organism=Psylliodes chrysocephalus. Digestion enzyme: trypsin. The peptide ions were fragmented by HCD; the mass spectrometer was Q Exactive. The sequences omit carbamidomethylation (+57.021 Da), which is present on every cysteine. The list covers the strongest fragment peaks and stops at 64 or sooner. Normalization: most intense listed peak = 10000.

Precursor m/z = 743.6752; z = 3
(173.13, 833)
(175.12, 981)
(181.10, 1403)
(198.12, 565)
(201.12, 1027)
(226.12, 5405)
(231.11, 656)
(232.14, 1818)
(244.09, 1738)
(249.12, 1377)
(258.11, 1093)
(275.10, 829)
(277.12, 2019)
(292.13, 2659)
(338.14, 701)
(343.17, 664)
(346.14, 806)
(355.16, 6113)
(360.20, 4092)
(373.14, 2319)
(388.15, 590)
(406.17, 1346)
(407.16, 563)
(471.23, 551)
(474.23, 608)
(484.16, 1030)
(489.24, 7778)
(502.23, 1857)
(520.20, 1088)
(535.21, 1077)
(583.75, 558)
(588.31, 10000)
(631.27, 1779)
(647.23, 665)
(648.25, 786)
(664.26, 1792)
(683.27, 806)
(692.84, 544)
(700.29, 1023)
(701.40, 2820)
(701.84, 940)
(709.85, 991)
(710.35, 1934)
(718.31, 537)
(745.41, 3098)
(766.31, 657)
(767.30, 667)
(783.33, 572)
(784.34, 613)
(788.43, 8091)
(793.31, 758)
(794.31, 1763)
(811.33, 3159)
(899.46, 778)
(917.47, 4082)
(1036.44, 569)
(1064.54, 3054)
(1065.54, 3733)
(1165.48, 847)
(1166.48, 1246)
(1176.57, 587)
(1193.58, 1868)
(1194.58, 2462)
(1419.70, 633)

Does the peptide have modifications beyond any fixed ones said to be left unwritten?
The answer is no.

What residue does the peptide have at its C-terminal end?
Arginine, i.e. R.

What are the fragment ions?
* 175.12 = y1
* 232.14 = y2
* 360.20 = y3
* 489.24 = y4
* 588.31 = y5
* 788.43 = y7
* 917.47 = y8
* 1064.54 = y9
* 1193.58 = y10
* 709.85 = y12²⁺
* 292.13 = b2
* 406.17 = b3
* 535.21 = b4
* 664.26 = b5
* 811.33 = b6
* 1036.44 = b8
* 1165.48 = b9
* 343.17 = y3-NH3
* 471.23 = y4-H2O
* 899.46 = y8-H2O
* 275.10 = b2-NH3
* 647.23 = b5-NH3
* 793.31 = b6-H2O
* 794.31 = b6-NH3
* 783.33 = a6
* 173.13 = internal SL-CO
* 198.12 = internal PQ-CO
* 201.12 = internal SL
* 226.12 = internal PQ
* 244.09 = internal NE
* 249.12 = internal EF-CO
* 258.11 = internal QE
* 277.12 = internal EF
* 355.16 = internal PQE
* 373.14 = internal NEE
* 502.23 = internal EFPQ
* 520.20 = internal NEEF
* 631.27 = internal PQEFE
* 718.31 = internal PQEFES
* 1065.54 = y9 13C
* 1194.58 = y10 13C

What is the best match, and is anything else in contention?
YQNEEFPQEFESLVEQGR 99%